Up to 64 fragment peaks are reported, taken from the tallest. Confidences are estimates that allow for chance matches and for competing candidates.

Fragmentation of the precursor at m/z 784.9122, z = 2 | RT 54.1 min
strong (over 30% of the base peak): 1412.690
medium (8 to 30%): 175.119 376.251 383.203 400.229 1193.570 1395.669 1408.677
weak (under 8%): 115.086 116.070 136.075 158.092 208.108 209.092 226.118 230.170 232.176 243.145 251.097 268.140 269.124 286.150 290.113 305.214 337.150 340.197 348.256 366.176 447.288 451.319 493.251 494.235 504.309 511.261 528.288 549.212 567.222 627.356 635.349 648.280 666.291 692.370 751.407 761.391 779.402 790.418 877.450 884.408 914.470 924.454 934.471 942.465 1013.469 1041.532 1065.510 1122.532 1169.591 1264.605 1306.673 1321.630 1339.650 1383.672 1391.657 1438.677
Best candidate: [TMTpro]-AAGMGSYVQPQR 0.99
Mods: a TMTpro tag on the N-terminus
Elemental formula: C61[13C]7H110N18[15N]2O20S
Theoretical neutral mass: 1567.8102 Da
Intensity explained: 40%
Bonds covered: 10 of 11
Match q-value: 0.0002
Precursor neutral mass: 1567.810 Da
Residues whose order the peaks leave open: P10-Q11
Ions assigned:
immonium Y: 136.075
y1-NH3: 158.092
y1: 175.119
y2-NH3: 286.150
intact tag: 305.214
a1: 348.256
b1: 376.251
y3-NH3: 383.203
y3: 400.229
b2: 447.288
b3: 504.309
y4-NH3: 511.261
y4: 528.288
y5: 627.356
b4: 635.349
b5: 692.370
a6: 751.407
b6-H2O: 761.391
b6: 779.402
y6: 790.418
y7: 877.450
a7: 914.470
b7-H2O: 924.454
y8: 934.471
b7: 942.465
b8: 1041.532
y9: 1065.510
y10: 1122.532
b9: 1169.591
y11: 1193.570

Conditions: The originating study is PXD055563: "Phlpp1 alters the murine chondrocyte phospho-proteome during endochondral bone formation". The sample was obtained from Mus musculus. Conditions of this sample: material: chondrocytes; extract: total protein (unenriched); fraction: 03. Enzymatic digestion was performed using trypsin. The data come from Orbitrap Fusion Lumos.